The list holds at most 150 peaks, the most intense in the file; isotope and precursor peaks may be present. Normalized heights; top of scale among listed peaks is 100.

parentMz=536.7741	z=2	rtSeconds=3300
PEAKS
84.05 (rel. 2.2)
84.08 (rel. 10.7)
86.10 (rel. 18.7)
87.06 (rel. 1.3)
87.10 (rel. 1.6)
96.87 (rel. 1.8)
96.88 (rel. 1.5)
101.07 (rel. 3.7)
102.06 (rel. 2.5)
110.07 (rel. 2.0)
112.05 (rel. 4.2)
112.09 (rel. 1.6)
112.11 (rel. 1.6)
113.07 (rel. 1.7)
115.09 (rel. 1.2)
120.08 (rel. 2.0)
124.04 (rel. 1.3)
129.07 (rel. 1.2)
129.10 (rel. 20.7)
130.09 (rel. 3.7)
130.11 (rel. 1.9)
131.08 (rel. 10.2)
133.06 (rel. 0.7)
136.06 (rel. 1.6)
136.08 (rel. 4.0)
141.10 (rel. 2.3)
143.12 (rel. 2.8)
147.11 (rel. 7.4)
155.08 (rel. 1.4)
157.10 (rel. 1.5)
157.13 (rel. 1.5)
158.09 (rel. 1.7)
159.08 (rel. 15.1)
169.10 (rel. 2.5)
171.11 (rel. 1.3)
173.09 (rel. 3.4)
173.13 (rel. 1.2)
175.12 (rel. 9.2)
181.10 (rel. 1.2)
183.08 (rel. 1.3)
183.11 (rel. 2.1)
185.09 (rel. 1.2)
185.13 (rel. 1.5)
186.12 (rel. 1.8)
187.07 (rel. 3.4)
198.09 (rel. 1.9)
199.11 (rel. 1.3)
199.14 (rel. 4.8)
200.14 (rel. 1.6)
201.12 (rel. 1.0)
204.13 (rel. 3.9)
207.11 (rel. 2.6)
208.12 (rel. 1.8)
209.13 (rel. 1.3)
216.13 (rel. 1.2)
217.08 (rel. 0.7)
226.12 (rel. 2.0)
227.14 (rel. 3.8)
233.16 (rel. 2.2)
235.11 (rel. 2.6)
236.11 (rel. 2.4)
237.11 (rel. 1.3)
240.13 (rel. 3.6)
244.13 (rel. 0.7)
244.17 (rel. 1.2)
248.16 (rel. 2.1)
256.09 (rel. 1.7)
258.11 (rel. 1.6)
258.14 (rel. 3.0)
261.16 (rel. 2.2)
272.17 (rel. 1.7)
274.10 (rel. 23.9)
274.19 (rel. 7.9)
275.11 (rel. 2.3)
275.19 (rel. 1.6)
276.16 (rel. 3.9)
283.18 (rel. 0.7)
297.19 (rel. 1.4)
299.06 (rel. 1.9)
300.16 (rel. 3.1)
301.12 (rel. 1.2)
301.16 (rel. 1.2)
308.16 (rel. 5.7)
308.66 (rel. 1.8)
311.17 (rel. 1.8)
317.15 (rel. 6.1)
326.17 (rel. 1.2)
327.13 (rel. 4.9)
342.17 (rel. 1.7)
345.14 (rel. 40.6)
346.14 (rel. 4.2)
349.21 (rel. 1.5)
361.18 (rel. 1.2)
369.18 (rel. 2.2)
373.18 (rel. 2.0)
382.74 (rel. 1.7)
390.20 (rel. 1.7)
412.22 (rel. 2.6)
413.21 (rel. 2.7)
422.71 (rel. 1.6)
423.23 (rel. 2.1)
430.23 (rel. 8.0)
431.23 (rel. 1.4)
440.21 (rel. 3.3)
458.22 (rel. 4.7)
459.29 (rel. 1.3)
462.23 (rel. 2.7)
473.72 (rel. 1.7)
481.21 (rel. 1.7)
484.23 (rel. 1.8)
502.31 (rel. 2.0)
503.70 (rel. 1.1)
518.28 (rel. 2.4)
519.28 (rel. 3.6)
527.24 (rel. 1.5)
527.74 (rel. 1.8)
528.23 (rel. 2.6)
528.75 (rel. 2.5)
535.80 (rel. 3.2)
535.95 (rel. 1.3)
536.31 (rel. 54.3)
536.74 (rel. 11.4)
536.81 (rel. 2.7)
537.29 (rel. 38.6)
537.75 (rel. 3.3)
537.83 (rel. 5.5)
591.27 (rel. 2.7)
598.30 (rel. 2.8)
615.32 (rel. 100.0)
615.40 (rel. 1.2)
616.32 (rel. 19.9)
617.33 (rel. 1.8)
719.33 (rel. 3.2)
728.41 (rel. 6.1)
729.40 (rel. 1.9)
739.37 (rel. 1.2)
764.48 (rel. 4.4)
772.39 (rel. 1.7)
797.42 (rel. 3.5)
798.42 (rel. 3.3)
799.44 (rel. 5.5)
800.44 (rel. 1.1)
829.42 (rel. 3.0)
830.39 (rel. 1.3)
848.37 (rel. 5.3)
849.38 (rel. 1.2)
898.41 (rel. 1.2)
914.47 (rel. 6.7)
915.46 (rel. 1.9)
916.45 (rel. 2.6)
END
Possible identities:
1. SADAIPQQSR, confident
Modifications: none
Formula: C43H73N15O17
Calculated monoisotopic mass: 1071.5309 Da
Precursor error: +2.6 ppm
Explained intensity: 47%
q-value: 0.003
Peptide ends: one end was not made by the enzyme
Fragment matches: y1 at 175.12, y5 at 615.32, y5++ at 308.16, y6 at 728.41, y7 at 799.44, y8 at 914.47, b2 at 159.08, b3 at 274.10, b4 at 345.14, b5 at 458.22, y1-NH3 at 158.09, y5-NH3 at 598.30, b3-H2O at 256.09, b4-H2O at 327.13, b5-H2O at 440.21, a2 at 131.08, a4 at 317.15, a5 at 430.23, internal-AI-CO at 157.13, internal-AI at 185.13, internal-AD at 187.07, internal-PQ at 226.12, internal-ADA at 258.11, internal-DAI at 300.16, imm(Q-NH3) at 84.05, imm(L/I) at 86.10, imm(Q) at 101.07, imm(R-NH3) at 112.09, imm(L/I) 13C at 87.10, b3 13C at 275.11, internal-DAI 13C at 301.16, y5++ 13C at 308.66, b4 13C at 346.14, y5 13C at 616.32, y5 13C2 at 617.33, y6 13C at 729.40, y7 13C at 800.44, y8 13C at 915.46

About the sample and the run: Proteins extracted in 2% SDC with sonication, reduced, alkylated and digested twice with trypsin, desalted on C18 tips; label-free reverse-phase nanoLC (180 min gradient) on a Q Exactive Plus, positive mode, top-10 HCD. The sample: organism: Synechococcus; treatment: cyanophage infection. The digesting enzyme was trypsin. Fragmented by HCD.